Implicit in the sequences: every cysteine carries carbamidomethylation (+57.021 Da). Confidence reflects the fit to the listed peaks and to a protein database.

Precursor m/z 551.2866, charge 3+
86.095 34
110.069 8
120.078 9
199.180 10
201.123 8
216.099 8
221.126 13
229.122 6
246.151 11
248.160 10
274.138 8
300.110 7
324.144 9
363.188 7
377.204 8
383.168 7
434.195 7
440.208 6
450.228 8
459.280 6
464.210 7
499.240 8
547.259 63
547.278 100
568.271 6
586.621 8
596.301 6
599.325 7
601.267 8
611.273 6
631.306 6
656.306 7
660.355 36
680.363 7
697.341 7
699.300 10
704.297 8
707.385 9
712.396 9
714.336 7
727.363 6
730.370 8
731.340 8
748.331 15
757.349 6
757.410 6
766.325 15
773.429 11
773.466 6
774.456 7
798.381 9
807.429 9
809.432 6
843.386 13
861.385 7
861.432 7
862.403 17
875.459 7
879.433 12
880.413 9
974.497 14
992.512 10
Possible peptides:
#1 TFNTSTGGLLLPSDTK [0.99]
Formula: C72H118N18O26
Monoisotopic mass: 1650.8465 Da
Error: -5.1 ppm
Share of listed intensity explained: 46%
Source protein: X-ray repair cross-complementing protein 6 (XRCC6, P12956)
Protein positions: 302-317
Organism: Homo sapiens
Observed mass: 1650.838 Da
Explained peaks: 86.10 -> L/I immonium | 120.08 -> F immonium | 216.10 -> int. NT | 221.13 -> a2+ | 248.16 -> y2+ | 274.14 -> y5++ | 363.19 -> y3+ | 450.23 -> y4+ | 464.21 -> b4+ | 547.28 -> y5+ | 660.36 -> y6+ | 748.33 -> b8-H2O+ | 766.33 -> b8+ | 773.43 -> y7+ | 862.40 -> b9-NH3+ | 879.43 -> b9+ | 974.50 -> b10-H2O+ | 992.51 -> b10+

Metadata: The sample under study is from Homo sapiens. enzyme=trypsin. Acquisition instrument: TripleTOF 5600.